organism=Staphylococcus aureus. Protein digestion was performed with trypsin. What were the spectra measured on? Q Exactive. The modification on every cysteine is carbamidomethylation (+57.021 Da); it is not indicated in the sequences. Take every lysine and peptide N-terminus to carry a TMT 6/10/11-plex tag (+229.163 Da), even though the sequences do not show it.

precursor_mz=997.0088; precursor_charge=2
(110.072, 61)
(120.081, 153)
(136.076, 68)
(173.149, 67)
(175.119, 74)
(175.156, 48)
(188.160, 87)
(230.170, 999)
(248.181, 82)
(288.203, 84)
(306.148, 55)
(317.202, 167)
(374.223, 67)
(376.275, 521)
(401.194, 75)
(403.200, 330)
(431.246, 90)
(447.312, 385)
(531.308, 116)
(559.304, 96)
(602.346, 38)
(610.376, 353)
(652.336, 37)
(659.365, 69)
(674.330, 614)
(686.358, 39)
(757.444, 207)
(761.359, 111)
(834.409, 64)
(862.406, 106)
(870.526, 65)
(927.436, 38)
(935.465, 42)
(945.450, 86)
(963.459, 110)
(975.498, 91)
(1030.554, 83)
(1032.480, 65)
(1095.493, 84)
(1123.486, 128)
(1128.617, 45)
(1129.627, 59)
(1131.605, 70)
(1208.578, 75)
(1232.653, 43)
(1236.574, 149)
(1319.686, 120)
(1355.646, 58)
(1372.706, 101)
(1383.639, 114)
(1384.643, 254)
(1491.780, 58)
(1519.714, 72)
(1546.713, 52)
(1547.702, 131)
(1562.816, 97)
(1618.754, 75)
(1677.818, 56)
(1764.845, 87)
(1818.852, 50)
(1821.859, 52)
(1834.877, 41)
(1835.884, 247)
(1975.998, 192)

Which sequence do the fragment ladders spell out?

From precursor m/z 997.0088 and charge 2+, the neutral mass comes to 1992.003 Da.

From the C-terminus, the y series, with water plus one proton (19.018) as its origin:
y1 376.275: +357.257 = K(+229.16)
y2 447.312: +71.037 = A
y3 610.376: +163.064 = Y
y4 757.444: +147.068 = F
y5 870.526: +113.082 = L/I
y6 1030.554: +160.028 = C(+57.02)
y7 1131.605: +101.051 = T
y8 1232.653: +101.048 = T
y9 1319.686: +87.033 = S
From the end of the y ladder to the whole peptide (MH+): 673.32 = residues not identified by this step

The b series is read from the N-terminus and starts from a proton (1.007):
b1 317.202: +316.195 = S with the terminal +229.16
b2 374.223: +57.021 = G
b3 431.246: +57.023 = G
b4 559.304: +128.058 = Q
b5 674.330: +115.026 = D
b6 761.359: +87.029 = S
b7 862.406: +101.047 = T
b8 963.459: +101.053 = T
b9 1123.486: +160.027 = C(+57.02)
b10 1236.574: +113.088 = L/I
b11 1383.639: +147.065 = F
b12 1546.713: +163.074 = Y
Spacing between the final b ion and MH+ minus water: 428.29 = tentatively A + K(+229.16), order unknown

SGGQDSTTCLFYAK matches; calculated mass 1992.003 Da. The masses do not tell L from I, so that choice is not read from the ladders.

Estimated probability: 99%
Assigned peaks: imm F (120.081); imm Y (136.076); cleaved tag (230.170); b1+ (317.202); b2+ (374.223); y1+ (376.275); b3+ (431.246); y2+ (447.312); a4+ (531.308); b4+ (559.304); y3+ (610.376); b5+ (674.330); y4+ (757.444); b6+ (761.359); a7+ (834.409); b7+ (862.406); y5+ (870.526); a8+ (935.465); b8-H2O+ (945.450); b8+ (963.459); y6+ (1030.554); a9+ (1095.493); b9+ (1123.486); y7+ (1131.605); a10+ (1208.578); y8+ (1232.653); b10+ (1236.574); y9+ (1319.686); a11+ (1355.646); b11+ (1383.639); b12+ (1546.713)